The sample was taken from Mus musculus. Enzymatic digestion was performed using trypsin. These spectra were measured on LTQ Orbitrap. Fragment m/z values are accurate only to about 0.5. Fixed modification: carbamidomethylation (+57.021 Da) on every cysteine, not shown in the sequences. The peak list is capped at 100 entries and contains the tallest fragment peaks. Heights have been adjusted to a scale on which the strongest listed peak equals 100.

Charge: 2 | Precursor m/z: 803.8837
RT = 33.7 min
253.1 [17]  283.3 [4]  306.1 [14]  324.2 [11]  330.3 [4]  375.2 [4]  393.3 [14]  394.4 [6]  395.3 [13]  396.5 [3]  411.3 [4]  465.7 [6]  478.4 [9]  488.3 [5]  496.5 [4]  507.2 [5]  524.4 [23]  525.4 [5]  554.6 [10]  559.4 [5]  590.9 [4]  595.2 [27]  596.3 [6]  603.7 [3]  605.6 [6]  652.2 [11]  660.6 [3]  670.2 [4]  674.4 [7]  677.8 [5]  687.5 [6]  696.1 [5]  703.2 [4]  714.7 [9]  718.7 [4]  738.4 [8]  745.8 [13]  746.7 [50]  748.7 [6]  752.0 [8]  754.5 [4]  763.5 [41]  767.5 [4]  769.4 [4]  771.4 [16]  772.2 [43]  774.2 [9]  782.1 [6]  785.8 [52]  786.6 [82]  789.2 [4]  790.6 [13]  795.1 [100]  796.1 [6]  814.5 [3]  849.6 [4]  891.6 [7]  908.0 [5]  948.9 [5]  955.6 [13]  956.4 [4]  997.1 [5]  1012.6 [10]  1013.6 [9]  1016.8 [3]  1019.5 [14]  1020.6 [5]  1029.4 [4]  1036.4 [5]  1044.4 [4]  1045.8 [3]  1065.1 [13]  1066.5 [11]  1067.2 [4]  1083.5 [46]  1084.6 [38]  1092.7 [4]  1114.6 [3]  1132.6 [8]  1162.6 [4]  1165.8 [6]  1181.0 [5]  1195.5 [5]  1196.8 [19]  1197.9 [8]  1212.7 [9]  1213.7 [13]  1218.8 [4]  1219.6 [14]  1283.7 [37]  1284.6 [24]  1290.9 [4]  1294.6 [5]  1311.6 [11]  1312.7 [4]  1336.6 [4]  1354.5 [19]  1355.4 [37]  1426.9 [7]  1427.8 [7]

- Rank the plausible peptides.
  DHASIQM(ox)NVAEVDR(+6) (very high)

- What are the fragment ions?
  395.3 y3+
595.2 y5+
955.6 y8+
478.4 y8++
1196.8 y10+
1283.7 y11+
1354.5 y12+
746.7 y13++
253.1 b2+
324.2 b3+
411.3 b4+
652.2 b6+
1012.6 b9+
1212.7 b11+
1311.6 b12+
790.6 y7-H2O+
306.1 b3-H2O+
393.3 b4-H2O+
1195.5 b11-NH3+
1294.6 b12-NH3+
771.4 a7+
524.4 y4+ or b5+
1066.5 b10-NH3+ or y9-NH3+
1083.5 y9+ or b10+
795.1 precursor-H2O++
396.5 y3+ iso1
596.3 y5+ iso1
956.4 y8+ iso1
1197.9 y10+ iso1
1284.6 y11+ iso1
1312.7 b12+ iso1

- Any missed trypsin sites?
  None were missed.

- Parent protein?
  Small ribosomal subunit protein eS21 (Rps21, Q9CQR2), residues 28 to 41; number of other genes with the same peptide: 1.

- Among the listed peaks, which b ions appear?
  b2, b3, b4, b6, b9, b11 and b12.